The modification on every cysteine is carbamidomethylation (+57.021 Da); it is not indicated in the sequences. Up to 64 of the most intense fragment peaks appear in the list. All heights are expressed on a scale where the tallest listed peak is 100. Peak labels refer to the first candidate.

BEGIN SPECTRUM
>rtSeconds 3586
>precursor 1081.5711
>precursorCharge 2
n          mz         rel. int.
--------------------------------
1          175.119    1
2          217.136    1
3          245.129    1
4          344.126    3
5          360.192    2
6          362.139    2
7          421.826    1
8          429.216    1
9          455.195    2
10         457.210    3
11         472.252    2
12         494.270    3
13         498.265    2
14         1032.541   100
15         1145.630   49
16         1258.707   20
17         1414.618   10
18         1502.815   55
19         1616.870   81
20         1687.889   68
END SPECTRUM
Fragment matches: 175.119 = y1 | 217.136 = internal-MI-CO | 245.129 = internal-MI | 344.126 = b3-H2O | 362.139 = b3 | 457.210 = b4-H2O | 494.270 = y4 | 1032.541 = y9 | 1145.630 = y10 | 1258.707 = y11 | 1502.815 = y13 | 1616.870 = y15 | 1687.889 = y16
Best hit: ETMIAGGPFILPLAQEYGVR
Estimated confidence: fairly high
Modified residues: none
Formula: C99H156N24O28S
Theoretical neutral mass: 2161.1242 Da
Mass error: +1.6 ppm
Intensity explained: 95%
Bonds covered: 9 of 19
Protein: 1-deoxy-D-xylulose-5-phosphate reductoisomerase (PPAR00522_LOCUS13279, A0A7S0YID7)
Location: 179-198
Precursor neutral mass: 2161.128 Da
Residues whose order the peaks leave open: E1-M3, P8-F9, P12-E16, Y17-V19

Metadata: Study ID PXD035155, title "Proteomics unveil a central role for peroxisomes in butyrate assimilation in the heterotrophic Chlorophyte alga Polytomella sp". Taxon: Polytomella sp. SAG 198.80. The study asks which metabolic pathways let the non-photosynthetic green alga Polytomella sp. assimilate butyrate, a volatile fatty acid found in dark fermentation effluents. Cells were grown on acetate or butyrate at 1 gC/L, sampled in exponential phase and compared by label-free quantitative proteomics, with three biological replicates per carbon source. Enzyme: trypsin. Analysis was carried out on Q Exactive HF.